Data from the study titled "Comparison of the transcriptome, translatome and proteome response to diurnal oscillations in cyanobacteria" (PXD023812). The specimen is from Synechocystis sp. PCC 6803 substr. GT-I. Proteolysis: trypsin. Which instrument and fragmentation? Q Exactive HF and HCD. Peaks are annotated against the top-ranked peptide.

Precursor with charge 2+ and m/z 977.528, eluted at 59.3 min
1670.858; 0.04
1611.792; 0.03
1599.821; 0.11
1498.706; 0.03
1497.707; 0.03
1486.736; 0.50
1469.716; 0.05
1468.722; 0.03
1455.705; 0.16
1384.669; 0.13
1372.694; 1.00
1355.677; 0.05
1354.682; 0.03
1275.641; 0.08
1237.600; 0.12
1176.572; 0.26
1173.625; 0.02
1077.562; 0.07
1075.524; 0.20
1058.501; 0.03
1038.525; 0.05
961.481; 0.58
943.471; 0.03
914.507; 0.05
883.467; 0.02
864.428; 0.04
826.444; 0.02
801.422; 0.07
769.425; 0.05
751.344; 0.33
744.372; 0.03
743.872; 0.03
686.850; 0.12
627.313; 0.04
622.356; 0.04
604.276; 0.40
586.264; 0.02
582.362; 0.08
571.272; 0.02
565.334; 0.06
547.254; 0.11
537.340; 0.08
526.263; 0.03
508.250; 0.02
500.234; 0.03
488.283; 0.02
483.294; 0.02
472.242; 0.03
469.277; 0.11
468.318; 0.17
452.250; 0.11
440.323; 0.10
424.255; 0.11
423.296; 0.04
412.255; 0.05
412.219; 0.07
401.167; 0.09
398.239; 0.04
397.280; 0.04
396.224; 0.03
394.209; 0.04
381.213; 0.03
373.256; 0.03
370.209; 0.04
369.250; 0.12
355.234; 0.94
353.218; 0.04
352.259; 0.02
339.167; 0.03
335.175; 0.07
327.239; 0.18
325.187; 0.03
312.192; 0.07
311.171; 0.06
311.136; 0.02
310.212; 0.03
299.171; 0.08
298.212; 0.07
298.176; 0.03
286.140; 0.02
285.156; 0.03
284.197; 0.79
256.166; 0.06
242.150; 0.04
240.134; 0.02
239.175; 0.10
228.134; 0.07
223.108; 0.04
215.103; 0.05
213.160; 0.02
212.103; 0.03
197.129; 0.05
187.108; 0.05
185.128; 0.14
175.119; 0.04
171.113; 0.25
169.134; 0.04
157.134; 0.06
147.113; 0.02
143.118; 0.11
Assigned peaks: 147.113 (y1 +K), 335.175 (y3 +GM), 547.254 (y5 +PD), 604.276 (y6 +G), 751.344 (y7 +F), 864.428 (y8 +I), 961.481 (y9 +P), 1075.524 (y10 +N), 1176.572 (y11 +T), 1275.641 (y12 +V), 1372.694 (y13 +P), 686.850 (y13^2), 1486.736 (y14 +N), 743.872 (y14^2), 1599.821 (y15 +I), 1670.858 (y16 +A), 171.113 (b2 +AV), 284.197 (b3 +L), 355.234 (b4 +A), 468.318 (b5 +I), 582.362 (b6 +N), 586.264 (y6-H2O), 943.471 (y9-H2O), 472.242 (y9-H2O^2), 1058.501 (y10-NH3), 1354.682 (y13-H2O), 1355.677 (y13-NH3), 1468.722 (y14-H2O), 1469.716 (y14-NH3), 883.467 (y17-H2O^2), 565.334 (b6-NH3), 143.118 (a2), 327.239 (a4), 440.323 (a5), 157.134 (LA-CO internal), 169.134 (PV-CO internal), 185.128 (LA internal), 197.129 (PV internal), 212.103 (NP internal), 213.160 (VL internal), 228.134 (IN internal), 298.176 (PVT internal), 298.212 (LAI internal), 299.171 (AIN internal), 311.171 (NPV internal), 325.187 (INP internal), 396.224 (AINP internal), 397.280 (VLAI internal), 412.219 (NPVT internal), 412.255 (LAIN internal), 424.255 (INPV internal), 622.356 (PVTNPI internal), 627.313 (PIFGPD internal), 744.372 (y14^2+i)
Top candidate: AVLAINPVTNPIFGPDGMK
Confidence in the match: 0.99
Modified residues: none
Explained intensity: 77%
Bonds covered: 15 of 18
Species: Synechocystis sp.
Stretches of unproven order: A1-V2, P15-D16, G17-M18